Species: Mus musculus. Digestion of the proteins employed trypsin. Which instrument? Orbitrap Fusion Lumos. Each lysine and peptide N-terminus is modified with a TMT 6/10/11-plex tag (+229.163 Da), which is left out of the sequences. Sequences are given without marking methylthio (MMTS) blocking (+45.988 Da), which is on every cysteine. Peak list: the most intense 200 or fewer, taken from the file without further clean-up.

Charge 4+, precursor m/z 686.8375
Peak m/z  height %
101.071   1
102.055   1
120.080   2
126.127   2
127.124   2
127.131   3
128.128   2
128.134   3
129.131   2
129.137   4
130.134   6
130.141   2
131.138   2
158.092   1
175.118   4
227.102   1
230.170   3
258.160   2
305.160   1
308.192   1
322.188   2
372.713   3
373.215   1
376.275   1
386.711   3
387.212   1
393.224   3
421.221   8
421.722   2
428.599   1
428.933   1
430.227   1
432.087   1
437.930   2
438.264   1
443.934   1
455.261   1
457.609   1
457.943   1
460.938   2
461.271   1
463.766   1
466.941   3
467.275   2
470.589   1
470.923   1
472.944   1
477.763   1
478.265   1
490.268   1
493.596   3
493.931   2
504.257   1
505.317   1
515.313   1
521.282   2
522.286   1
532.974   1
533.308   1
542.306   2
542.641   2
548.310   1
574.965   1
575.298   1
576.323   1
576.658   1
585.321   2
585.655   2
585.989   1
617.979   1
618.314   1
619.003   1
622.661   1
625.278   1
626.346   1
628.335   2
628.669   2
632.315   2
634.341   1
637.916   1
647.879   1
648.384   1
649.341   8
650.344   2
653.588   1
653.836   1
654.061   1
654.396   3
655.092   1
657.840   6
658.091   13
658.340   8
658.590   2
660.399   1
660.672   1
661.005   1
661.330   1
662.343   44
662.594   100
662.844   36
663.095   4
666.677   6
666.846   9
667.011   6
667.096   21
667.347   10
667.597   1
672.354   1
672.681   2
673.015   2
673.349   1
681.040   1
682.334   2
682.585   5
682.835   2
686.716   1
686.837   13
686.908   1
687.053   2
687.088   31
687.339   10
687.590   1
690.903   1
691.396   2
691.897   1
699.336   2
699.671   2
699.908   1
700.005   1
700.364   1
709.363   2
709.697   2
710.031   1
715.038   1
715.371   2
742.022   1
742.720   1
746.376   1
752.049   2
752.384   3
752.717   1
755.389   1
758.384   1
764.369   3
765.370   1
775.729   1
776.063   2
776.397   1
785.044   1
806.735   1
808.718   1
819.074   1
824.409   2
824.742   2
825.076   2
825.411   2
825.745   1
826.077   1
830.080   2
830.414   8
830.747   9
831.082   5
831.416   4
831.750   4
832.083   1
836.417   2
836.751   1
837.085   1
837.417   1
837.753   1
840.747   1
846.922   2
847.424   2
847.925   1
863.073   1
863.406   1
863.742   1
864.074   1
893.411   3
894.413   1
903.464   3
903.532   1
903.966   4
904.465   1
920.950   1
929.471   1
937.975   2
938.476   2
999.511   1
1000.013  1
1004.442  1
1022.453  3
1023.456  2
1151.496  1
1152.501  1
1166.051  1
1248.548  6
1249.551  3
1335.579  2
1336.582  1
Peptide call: ERQES(ph)LKSPEEEDQQAFR
Probability: 99%
Calculated monoisotopic mass: 2743.3220 Da | Error: -0.4 ppm | Share of listed intensity explained: 62% | Cleavages seen: 15 of 17 | Protein: Nestin (Nes, Q6P5H2) | Protein's organism: Mus musculus | Precursor neutral mass: 2743.321 Da | Stretches of unproven order: E1-R2, Q3-E4
Fragment ions:
101.071 → imm Q
102.055 → imm E
120.080 → imm F
126.127 → tag reporter
127.124 → tag reporter
127.131 → tag reporter
128.128 → tag reporter
128.134 → tag reporter
129.131 → tag reporter
129.137 → tag reporter
130.134 → tag reporter
130.141 → tag reporter
131.138 → tag reporter
158.092 → y1-NH3
175.118 → y1
230.170 → whole tag
258.160 → b2++
305.160 → y2-NH3
322.188 → y2
386.711 → b4++
387.212 → b4++ iso1
393.224 → y3
421.221 → b5-H3PO4++
421.722 → b5-H3PO4++ iso1
470.589 → b7+++
470.923 → b7+++ iso1
477.763 → b6-H3PO4++
478.265 → b6-H3PO4++ iso1
504.257 → y4-NH3
515.313 → b2
521.282 → y4
522.286 → y4 iso1
574.965 → b10+++
575.298 → b10+++ iso1
617.979 → b11+++
618.314 → b11+++ iso1
626.346 → b3-NH3
632.315 → y5-NH3
649.341 → y5
650.344 → y5 iso1
662.343 → p-H3PO4++++
662.594 → p-H3PO4++++ iso1
662.844 → p-H3PO4++++ iso2
663.095 → p-H3PO4++++ iso3
682.334 → p-H2O++++
682.585 → p-NH3++++
682.835 → p-NH3++++ iso1
686.837 → p++++
687.088 → p++++ iso1
687.339 → p++++ iso2
687.590 → p++++ iso3
699.336 → b13+++
699.671 → b13+++ iso1
699.908 → b8-H3PO4++
700.005 → b13+++ iso2
742.022 → b14+++
755.389 → b4-NH3
764.369 → y6
765.370 → y6 iso1
846.922 → y12++
847.424 → y12++ iso1
847.925 → y12++ iso2
893.411 → y7
894.413 → y7 iso1
903.464 → y13++
903.966 → y13++ iso1
904.465 → y13++ iso2
937.975 → y14-H3PO4++
938.476 → y14-H3PO4++ iso1
999.511 → b13-H3PO4++
1000.013 → b13-H3PO4++ iso1
1004.442 → y8-H2O
1022.453 → y8
1023.456 → y8 iso1
1151.496 → y9
1152.501 → y9 iso1
1248.548 → y10
1249.551 → y10 iso1
1335.579 → y11
1336.582 → y11 iso1